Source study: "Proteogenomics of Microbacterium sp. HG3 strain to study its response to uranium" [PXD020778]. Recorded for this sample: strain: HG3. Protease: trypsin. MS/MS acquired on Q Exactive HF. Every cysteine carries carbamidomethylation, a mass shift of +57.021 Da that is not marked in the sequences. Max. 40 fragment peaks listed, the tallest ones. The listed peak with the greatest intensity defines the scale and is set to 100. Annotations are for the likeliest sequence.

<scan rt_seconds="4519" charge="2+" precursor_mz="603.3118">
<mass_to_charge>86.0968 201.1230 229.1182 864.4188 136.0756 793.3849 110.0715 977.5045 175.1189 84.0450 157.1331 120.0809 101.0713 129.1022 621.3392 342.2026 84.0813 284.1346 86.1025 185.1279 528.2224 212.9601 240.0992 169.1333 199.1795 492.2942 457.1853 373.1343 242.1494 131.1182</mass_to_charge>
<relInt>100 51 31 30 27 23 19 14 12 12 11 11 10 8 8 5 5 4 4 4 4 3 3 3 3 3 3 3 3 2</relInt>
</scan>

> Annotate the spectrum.
175.1189 y1 | 492.2942 y4 | 621.3392 y5 | 793.3849 y7 | 864.4188 y8 | 977.5045 y9 | 229.1182 b2 | 342.2026 b3 | 201.1230 a2 | 157.1331 int LA-CO | 185.1279 int LA | 242.1494 int LAG | 373.1343 int AGDE | 84.0450 imm E-H2O | 86.0968 imm L/I | 120.0809 imm F

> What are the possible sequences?
DILAGDEAVFR (0.99)